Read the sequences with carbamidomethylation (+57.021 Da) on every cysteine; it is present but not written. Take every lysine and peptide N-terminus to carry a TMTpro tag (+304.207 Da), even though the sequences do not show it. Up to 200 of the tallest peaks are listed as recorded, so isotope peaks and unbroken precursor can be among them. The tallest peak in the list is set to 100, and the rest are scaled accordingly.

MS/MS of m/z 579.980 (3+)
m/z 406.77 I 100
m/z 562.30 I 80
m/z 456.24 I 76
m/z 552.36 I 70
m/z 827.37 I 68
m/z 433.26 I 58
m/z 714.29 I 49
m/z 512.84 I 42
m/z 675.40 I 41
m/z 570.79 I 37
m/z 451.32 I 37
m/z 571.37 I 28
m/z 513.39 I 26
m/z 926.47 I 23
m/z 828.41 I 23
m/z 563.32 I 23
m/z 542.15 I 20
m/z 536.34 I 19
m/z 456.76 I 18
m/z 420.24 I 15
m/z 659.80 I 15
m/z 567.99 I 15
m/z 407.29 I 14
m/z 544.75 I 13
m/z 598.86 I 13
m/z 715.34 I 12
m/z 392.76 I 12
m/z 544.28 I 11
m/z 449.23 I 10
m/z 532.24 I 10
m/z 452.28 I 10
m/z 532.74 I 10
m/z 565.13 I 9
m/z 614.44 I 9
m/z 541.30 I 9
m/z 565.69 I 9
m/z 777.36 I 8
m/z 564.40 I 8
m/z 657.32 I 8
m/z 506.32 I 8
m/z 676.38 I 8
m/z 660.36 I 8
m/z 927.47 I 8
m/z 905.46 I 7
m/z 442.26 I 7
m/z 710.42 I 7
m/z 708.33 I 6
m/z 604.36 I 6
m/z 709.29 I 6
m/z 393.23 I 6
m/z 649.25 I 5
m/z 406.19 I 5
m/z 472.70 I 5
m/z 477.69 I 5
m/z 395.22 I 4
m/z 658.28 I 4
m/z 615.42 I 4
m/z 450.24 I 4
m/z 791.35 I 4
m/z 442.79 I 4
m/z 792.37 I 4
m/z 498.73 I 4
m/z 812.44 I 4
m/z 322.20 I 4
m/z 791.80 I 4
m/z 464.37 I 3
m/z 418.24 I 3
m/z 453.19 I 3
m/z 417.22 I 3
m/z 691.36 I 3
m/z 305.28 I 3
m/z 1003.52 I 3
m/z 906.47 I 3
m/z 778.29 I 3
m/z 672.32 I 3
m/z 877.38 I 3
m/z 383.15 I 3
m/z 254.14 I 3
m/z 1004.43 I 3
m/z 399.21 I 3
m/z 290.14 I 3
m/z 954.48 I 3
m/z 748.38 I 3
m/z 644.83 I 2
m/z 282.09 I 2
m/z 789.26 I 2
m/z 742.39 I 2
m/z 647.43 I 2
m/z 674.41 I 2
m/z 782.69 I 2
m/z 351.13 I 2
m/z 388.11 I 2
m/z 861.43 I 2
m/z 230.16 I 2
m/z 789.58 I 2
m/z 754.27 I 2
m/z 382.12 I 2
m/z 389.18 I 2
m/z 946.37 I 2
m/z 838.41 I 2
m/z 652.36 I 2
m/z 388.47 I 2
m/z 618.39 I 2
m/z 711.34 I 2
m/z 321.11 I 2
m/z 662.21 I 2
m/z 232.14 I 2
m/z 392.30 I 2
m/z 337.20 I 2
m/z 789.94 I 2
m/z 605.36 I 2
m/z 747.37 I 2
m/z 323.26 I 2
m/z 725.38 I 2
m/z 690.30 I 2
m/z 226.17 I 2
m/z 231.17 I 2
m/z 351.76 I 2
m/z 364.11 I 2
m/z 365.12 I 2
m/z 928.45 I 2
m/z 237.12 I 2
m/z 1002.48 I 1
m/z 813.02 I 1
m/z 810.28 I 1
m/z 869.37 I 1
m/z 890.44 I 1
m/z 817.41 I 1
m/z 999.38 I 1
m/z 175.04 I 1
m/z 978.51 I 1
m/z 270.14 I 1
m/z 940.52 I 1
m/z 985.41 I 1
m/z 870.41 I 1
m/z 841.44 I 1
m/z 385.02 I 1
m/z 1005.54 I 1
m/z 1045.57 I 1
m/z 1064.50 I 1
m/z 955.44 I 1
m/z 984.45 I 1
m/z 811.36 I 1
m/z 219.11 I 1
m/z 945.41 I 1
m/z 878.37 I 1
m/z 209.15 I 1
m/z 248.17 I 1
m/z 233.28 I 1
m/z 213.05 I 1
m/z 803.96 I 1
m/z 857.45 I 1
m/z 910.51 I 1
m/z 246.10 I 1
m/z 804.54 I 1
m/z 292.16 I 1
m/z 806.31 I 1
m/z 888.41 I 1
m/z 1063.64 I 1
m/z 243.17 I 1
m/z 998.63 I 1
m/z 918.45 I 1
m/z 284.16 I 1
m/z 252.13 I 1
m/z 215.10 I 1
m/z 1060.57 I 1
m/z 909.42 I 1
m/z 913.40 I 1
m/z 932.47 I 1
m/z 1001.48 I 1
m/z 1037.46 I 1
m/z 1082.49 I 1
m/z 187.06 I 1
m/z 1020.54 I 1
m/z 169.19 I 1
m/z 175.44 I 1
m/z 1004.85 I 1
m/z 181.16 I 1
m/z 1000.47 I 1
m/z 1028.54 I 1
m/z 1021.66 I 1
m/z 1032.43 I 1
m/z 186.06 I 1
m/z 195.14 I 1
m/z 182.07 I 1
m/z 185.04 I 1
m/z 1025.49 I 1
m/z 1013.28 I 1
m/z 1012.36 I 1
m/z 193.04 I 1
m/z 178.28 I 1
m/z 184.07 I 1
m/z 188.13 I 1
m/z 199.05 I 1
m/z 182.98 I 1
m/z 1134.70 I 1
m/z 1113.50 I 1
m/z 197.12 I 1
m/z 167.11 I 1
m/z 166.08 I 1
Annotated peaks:
| m/z | ion |
|---|---|
| 395.22 | y3 +YGR |
| 542.15 | y4 +F |
| 657.32 | y5 +D |
| 714.29 | y6 +G |
| 827.37 | y7 +L |
| 926.47 | y8 +V |
| 532.24 | y9++ +H |
| 567.99 | y10++ +A |
| 659.80 | y12++ +LA |
| 420.24 | b1 +D |
| 604.36 | b3 +LA |
| 675.40 | b4 +A |
| 812.44 | b5 +H |
| 406.77 | b5++ |
| 456.24 | b6++ +V |
| 512.84 | b7++ +L |
| 541.30 | b8++ +G |
| 598.86 | b9++ +D |
| 672.32 | b10++ +F |
| 605.36 | b3 iso1 |
| 658.28 | y5 iso1 |
| 676.38 | b4 iso1 |
| 715.34 | y6 iso1 |
| 828.41 | y7 iso1 |
| 927.47 | y8 iso1 |
Best match: DLAAHVLGDFYGR (confident)
Bonds covered: 9 of 12
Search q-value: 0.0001
Species: Streptomyces formicae
Residues whose order the peaks leave open: L2-A3, Y11-R13

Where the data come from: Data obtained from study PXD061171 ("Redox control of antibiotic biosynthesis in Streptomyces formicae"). Sample species: Streptomyces formicae. Recorded for this sample: material: whole-cell biomass; medium: SFM agar; time: 5 days growth. The digestion used trypsin. Fragment spectra were generated by CID and measured on Orbitrap Eclipse. Fragment tolerance: 0.5 m/z.